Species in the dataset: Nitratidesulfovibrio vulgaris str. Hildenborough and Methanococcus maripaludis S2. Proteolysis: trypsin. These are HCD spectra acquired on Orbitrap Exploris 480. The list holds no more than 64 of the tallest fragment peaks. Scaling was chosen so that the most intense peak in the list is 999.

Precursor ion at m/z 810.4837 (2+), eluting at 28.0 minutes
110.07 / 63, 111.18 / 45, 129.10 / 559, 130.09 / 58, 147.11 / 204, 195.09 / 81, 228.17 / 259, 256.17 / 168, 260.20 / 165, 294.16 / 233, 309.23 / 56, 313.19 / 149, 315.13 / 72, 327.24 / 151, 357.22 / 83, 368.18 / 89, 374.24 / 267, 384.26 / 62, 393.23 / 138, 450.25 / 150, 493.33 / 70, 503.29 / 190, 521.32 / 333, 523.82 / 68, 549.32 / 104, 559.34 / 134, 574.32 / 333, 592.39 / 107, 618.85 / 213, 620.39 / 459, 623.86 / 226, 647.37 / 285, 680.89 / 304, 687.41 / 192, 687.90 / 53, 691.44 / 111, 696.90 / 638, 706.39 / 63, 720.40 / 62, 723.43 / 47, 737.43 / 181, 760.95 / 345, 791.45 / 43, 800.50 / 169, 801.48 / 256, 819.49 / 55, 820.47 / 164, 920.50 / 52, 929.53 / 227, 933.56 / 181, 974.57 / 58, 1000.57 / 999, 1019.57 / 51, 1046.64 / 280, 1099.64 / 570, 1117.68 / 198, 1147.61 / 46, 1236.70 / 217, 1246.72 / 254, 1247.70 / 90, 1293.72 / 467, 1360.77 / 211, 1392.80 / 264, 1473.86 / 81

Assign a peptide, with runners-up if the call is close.
VKVGHVAELLAENLK - 99%

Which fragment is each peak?
110.07 is H immonium; 129.10 is y1-H2O; 130.09 is y1-NH3; 147.11 is y1; 195.09 is int. GH; 228.17 is b2; 260.20 is y2; 294.16 is int. VGH; 309.23 is b3-H2O; 315.13 is int. AEN; 327.24 is b3; 357.22 is y3-NH3; 374.24 is y3; 384.26 is b4; 393.23 is int. VGHV; 493.33 is a5; 503.29 is y4; 521.32 is b5; 523.82 is b10 2+; 559.34 is b11 2+; 574.32 is y5; 592.39 is a6; 618.85 is y11 2+; 620.39 is b6; 623.86 is b12 2+; 647.37 is y12 2+; 680.89 is b13 2+; 687.41 is y6; 687.90 is y13-H2O 2+; 691.44 is b7; 696.90 is y13 2+; 737.43 is b14 2+; 760.95 is y14 2+; 800.50 is y7; 801.48 is precursor-H2O 2+; 820.47 is b8; 929.53 is y8; 933.56 is b9; 1000.57 is y9; 1046.64 is b10; 1099.64 is y10; 1117.68 is b11; 1236.70 is y11; 1246.72 is b12; 1293.72 is y12; 1360.77 is b13; 1392.80 is y13; 1473.86 is b14

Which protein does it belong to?
Iron-sulfur cluster-binding protein (DVU_3033, Q726S3, Nitratidesulfovibrio vulgaris), residues 703 to 717.